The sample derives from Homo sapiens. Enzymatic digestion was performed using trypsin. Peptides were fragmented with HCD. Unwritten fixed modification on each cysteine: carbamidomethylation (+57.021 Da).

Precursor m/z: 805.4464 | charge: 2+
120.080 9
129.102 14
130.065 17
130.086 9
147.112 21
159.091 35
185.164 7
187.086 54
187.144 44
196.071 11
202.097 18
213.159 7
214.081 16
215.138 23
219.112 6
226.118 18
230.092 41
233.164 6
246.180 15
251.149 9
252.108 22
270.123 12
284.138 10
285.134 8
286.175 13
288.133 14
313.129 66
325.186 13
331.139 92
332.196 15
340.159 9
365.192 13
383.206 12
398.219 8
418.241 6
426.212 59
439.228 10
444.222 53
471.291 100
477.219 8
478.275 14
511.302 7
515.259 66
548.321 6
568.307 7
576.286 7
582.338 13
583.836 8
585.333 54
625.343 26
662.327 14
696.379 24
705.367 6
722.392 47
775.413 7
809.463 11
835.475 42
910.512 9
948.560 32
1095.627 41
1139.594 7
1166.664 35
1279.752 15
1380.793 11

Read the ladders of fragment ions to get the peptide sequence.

The precursor sits at m/z 805.4464 with charge 2+, so the neutral mass is 1608.878 Da.

Start at 19.018 (water plus a proton) and follow the y series from the C-terminus:
y1 147.112: +128.094 = K
y2 246.180: +99.068 = V
y4 471.291: +225.111 = perhaps P + Q (order unknown)
y5 585.333: +114.042 = N
y6 722.392: +137.059 = H
y7 835.475: +113.083 = L/I
y8 948.560: +113.085 = L/I
y9 1095.627: +147.067 = F
y10 1166.664: +71.037 = A
y11 1279.752: +113.088 = L/I
y12 1380.793: +101.041 = T
The last y ion falls 229.09 short of MH+, which corresponds to perhaps Q + T (order unknown)

b-ion series, N-terminus onward, starting at 1.007 (a proton):
b? 230.092: +229.085 = perhaps D + N (order unknown)
b? 331.139: +101.047 = T
b? 444.222: +113.083 = L/I
b? 515.259: +71.037 = A
b? 662.327: +147.068 = F
b? 775.413: +113.086 = L/I
b? 1139.594: +364.181 = a stretch that the mass alone does not identify

What the steps support is [229.085 Da]TLAFLLHN[225.111 Da]VK; they leave the rest open. L = Leu or Ile.

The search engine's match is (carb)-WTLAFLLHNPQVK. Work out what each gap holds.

(carb)-W weighs 229.085, for the gap of 229.085.
PQ weighs 225.111, for the gap of 225.111.
The peptide's calculated mass is 1608.878 Da.

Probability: 0.99
Annotation:
  120.080 immonium F
  129.102 y1-H2O
  130.086 y1-NH3
  147.112 y1
  159.091 immonium W
  187.144 internal-TL-CO
  202.097 a1
  215.138 internal-TL
  219.112 internal-AF
  226.118 internal-PQ
  230.092 b1
  246.180 y2
  251.149 internal-LH
  252.108 internal-HN
  286.175 internal-TLA
  313.129 b2-H2O
  325.186 internal-PQV
  331.139 b2
  332.196 internal-LAF
  340.159 internal-NPQ
  365.192 internal-LHN
  418.241 y7²⁺
  426.212 b3-H2O
  439.228 internal-NPQV
  444.222 b3
  471.291 y4
  477.219 internal-HNPQ
  478.275 internal-LLHN
  511.302 internal-FLLH
  515.259 b4
  548.321 y9²⁺
  568.307 y5-NH3
  583.836 y10²⁺
  585.333 y5
  662.327 b5
  705.367 y6-NH3
  722.392 y6
  775.413 b6
  835.475 y7
  948.560 y8
  1095.627 y9
  1139.594 b9
  1166.664 y10
  1279.752 y11
  1380.793 y12